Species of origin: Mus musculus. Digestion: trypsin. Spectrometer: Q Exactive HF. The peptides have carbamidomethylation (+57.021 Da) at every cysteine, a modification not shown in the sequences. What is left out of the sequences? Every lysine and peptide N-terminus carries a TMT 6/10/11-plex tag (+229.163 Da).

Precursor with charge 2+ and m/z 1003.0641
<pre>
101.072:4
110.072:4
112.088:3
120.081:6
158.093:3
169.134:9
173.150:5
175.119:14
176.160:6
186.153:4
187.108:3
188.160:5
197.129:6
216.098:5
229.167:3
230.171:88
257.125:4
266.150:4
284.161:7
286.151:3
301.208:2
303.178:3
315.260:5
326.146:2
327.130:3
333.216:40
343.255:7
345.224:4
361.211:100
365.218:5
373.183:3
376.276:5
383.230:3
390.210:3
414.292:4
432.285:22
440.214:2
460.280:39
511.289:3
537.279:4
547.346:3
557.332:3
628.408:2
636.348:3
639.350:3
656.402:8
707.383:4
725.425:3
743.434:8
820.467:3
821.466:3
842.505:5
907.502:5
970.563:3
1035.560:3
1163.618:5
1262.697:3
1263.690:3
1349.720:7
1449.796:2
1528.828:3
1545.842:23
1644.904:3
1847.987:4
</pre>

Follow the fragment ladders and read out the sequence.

For the precursor at m/z 1003.0641 in charge state 2+, the neutral mass is 2004.114 Da.

y series, reading in from the C-terminus, initial value water plus a proton (19.018):
y1 175.119: +156.101 = R
y2 303.178: +128.059 = Q
y3 390.210: +87.032 = S
y4 537.279: +147.069 = F
y5 636.348: +99.069 = V
y6 707.383: +71.035 = A
y7 820.467: +113.084 = L/I
y8 907.502: +87.035 = S
y9 1035.560: +128.058 = Q
y10 1163.618: +128.058 = Q
y11 1262.697: +99.079 = V
y12 1349.720: +87.023 = S
y14 1545.842: +196.122 = a gap, perhaps P + V
y15 1644.904: +99.062 = V
From the last y ion to the intact peptide (MH+): 360.22 = M with the terminal +229.16

b series, N-terminal end first, starting from the mass of a proton (1.007):
b1 361.211: +360.204 = M with the terminal +229.16
b2 460.280: +99.069 = V
b3 557.332: +97.052 = P
b4 656.402: +99.070 = V
b5 743.434: +87.032 = S
b6 842.505: +99.071 = V
b7 970.563: +128.058 = Q

Spectrum assigned to MVPVSVQQSLAVFSQR (calc. 2004.103 Da). The masses do not tell L from I, so that choice is not read from the ladders.

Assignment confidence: confident
Peaks accounted for: [(101.072, "immonium Q"), (112.088, "immonium R-NH3"), (120.081, "immonium F"), (158.093, "y1-NH3"), (169.134, "int VP-CO"), (175.119, "y1"), (187.108, "int VS"), (197.129, "int VP"), (216.098, "int QS"), (230.171, "whole tag"), (257.125, "int QQ"), (266.150, "int PVS-H2O"), (284.161, "int PVS"), (286.151, "y2-NH3"), (303.178, "y2"), (333.216, "a1"), (361.211, "b1"), (373.183, "y3-NH3"), (383.230, "int VPVS"), (390.210, "y3"), (432.285, "a2"), (460.280, "b2"), (511.289, "int PVSVQ"), (537.279, "y4"), (557.332, "b3"), (628.408, "a4"), (636.348, "y5"), (639.350, "int PVSVQQ"), (656.402, "b4"), (707.383, "y6"), (725.425, "b5-H2O"), (743.434, "b5"), (820.467, "y7"), (821.466, "y7 13C"), (842.505, "b6"), (907.502, "y8"), (970.563, "b7"), (1035.560, "y9"), (1163.618, "y10"), (1262.697, "y11"), (1263.690, "y11 13C"), (1349.720, "y12"), (1528.828, "y14-NH3"), (1545.842, "y14"), (1644.904, "y15")]